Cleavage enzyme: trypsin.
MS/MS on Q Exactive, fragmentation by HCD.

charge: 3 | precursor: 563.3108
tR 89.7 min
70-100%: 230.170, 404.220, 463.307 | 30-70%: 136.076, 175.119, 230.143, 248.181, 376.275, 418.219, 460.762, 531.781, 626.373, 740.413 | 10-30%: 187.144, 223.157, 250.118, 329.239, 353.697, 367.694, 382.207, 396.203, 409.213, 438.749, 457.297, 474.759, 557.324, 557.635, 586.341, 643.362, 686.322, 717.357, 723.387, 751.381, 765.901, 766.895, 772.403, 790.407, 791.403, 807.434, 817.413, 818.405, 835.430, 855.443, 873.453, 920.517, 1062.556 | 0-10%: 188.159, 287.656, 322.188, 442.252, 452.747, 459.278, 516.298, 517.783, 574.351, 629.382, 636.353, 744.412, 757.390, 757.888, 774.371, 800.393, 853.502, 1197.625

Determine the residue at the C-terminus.
Lysine [K].

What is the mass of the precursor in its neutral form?
A neutral mass of 1686.911 Da follows from (m/z − 1.00728) × 3.

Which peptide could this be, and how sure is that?
1) [+229.1629]-RSTC[+57.0215]TINYSK[+229.1629] | 99%

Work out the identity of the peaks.
136.08 Imm-Y; 230.17 intact tag; 367.69 b4(2+); 376.28 y1; 409.21 b5-H2O(2+); 418.22 b5(2+); 463.31 y2; 474.76 b6(2+); 531.78 b7(2+); 557.32 b3-NH3; 557.64 precursor-NH3(3+); 574.35 b3; 626.37 y3; 717.36 b4-NH3; 723.39 y4-NH3; 740.41 y4; 807.43 a5; 817.41 b5-H2O; 818.41 b5-NH3; 835.43 b5; 853.50 y5; 1062.56 b7
Probably co-isolated: [+229.1629]-VQEGETIEDGARR, charge 3, m/z 563.63; its peaks: 175.12 y1; 457.30 b2; 459.28 y4; 586.34 b3; 643.36 b4; 772.40 b5; 873.45 b6